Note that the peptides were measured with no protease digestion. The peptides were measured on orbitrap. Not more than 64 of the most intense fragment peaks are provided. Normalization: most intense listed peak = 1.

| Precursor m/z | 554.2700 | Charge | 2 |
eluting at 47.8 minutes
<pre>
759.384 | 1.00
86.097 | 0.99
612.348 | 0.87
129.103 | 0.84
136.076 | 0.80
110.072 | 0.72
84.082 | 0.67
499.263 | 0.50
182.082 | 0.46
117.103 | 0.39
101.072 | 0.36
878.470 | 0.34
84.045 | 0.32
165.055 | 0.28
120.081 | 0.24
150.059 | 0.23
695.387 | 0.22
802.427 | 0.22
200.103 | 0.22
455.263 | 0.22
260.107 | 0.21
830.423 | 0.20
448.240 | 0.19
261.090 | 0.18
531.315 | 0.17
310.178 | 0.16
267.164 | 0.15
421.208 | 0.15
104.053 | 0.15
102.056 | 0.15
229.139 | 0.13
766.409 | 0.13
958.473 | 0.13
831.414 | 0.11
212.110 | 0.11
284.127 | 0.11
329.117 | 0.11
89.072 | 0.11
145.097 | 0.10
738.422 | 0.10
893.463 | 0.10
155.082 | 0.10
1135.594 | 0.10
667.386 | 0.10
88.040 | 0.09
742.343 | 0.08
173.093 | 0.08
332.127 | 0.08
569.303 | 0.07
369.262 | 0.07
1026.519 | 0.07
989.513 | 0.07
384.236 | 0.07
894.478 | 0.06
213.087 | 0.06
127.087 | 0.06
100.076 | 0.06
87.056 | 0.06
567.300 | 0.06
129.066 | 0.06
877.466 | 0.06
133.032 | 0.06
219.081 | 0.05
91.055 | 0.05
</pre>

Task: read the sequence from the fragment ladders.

The precursor appears at m/z 554.2700 with charge 2+; its neutral mass is 1106.525 Da.

b ladder (N-terminus first), start = proton (1.007):
b? 384.236: +383.229 = residues left unassigned
b? 499.263: +115.027 = D
b? 612.348: +113.085 = L/I
b? 759.384: +147.036 = M(+15.99)
b? 830.423: +71.039 = A
b? 958.473: +128.050 = Q
Delta mass, final b ion to full peptide (MH+ minus water): 131.05 = M

From these steps alone: <383.229>DLM(ox)AQM. I and L are not distinguished.

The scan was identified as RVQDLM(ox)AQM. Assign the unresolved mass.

383.229 Da is RVQ, whose residues add up to 383.228.
The peptide's calculated mass is 1106.521 Da.

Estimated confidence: 99%
Matched peaks:
b6 759.384
immonium L/I 86.097
b5 612.348
b4 499.263
immonium Q 101.072
immonium Q-NH3 84.045
y1 150.059
b6-CH4SO 695.387
a7 802.427
y2-H2O 260.107
b7 830.423
y2-NH3 261.090
immonium M 104.053
b8 958.473
immonium D 88.040
y3-NH3 332.127
b3 384.236
b8-CH4SO 894.478